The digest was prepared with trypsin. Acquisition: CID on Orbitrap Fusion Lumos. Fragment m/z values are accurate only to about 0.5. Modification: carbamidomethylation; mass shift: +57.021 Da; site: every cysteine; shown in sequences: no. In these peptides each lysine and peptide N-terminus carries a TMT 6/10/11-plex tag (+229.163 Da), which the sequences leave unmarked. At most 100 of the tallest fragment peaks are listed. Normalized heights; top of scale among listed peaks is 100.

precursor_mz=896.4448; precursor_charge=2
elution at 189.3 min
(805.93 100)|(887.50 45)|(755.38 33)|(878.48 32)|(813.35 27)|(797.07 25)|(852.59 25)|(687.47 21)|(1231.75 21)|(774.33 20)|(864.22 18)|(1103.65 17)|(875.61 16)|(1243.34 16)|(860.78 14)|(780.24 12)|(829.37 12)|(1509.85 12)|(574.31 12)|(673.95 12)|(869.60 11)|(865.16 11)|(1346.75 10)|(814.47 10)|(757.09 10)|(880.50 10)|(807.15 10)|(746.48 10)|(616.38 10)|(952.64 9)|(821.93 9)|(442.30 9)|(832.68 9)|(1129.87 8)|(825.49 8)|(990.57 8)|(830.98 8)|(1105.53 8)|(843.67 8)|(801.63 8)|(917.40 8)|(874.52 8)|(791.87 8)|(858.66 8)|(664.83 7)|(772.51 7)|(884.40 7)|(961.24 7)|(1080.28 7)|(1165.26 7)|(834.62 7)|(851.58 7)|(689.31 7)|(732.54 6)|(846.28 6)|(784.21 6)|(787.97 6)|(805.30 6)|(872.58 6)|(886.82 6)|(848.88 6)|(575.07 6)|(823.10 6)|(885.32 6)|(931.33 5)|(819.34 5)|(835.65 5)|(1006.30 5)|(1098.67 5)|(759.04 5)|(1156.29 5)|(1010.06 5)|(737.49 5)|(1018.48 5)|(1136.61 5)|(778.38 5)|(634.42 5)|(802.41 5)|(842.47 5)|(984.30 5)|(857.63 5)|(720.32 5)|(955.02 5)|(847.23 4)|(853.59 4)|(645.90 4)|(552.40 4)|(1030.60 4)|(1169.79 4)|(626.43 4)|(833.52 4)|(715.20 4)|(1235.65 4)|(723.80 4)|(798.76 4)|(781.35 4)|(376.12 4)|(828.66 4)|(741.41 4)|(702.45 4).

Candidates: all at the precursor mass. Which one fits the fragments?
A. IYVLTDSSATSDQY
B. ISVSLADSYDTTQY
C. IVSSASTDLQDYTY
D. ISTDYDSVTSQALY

Candidate C: IVSSASTDLQDYTY. Matched b and y ions: 2 for A, 2 for B, 15 for C and 2 for D.

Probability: 99%
Fragment matches: 442.30 = b2 | 616.38 = b4 | 687.47 = b5 | 689.31 = y5 | 746.48 = a6 | 802.41 = y6 | 857.63 = b7-H2O | 875.61 = b7 | 887.50 = precursor-H2O²⁺ | 917.40 = y7 | 990.57 = b8 | 1018.48 = y8 | 1103.65 = b9 | 1105.53 = y9 | 1231.75 = b10 | 1346.75 = b11 | 1509.85 = b12